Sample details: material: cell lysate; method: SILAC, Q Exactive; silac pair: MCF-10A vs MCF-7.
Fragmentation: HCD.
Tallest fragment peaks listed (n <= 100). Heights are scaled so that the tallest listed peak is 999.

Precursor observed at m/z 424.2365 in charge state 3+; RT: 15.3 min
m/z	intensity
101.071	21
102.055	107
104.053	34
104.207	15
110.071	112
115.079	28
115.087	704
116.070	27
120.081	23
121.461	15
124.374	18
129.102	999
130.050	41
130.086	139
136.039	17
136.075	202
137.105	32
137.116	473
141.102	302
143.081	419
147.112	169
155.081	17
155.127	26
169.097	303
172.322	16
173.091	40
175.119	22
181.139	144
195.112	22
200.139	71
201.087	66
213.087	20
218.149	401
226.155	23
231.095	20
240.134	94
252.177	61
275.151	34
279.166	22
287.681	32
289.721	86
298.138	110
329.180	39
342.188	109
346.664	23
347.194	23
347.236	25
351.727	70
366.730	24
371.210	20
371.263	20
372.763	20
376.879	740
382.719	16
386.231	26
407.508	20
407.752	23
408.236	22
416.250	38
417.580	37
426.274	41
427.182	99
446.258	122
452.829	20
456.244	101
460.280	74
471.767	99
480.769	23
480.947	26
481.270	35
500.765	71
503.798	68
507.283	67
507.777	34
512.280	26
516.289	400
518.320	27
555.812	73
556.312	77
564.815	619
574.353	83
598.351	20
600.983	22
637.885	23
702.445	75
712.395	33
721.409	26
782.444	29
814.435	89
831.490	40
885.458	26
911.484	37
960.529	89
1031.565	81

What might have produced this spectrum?
AAPAEEKKVEAK
P(correct): 0.99
Other contenders: none

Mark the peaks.
y(1) 147.112
y(2) 218.149
y(3) 347.194
y(4) 446.258
y(5) 574.353
y(5)²⁺ 287.681
y(6) 702.445
y(6)²⁺ 351.727
y(7) 831.490
y(7)²⁺ 416.250
y(8) 960.529
y(8)²⁺ 480.769
y(9) 1031.565
y(9)²⁺ 516.289
y(10)²⁺ 564.815
y(10)³⁺ 376.879
b(2) 143.081
b(3) 240.134
y(1)-H2O 129.102
y(1)-NH3 130.086
y(2)-H2O 200.139
y(3)-H2O 329.180
y(5)-NH3²⁺ 279.166
y(8)-H2O²⁺ 471.767
y(9)-H2O²⁺ 507.283
y(9)-NH3²⁺ 507.777
y(10)-H2O²⁺ 555.812
a(2) 115.087
int. AP-CO 141.102
int. AP 169.097
int. AE-CO 173.091
int. AE 201.087
int. PAE 298.138
int. PAEE 427.182
immonium E 102.055
y(10)-H2O²⁺ M+1 556.312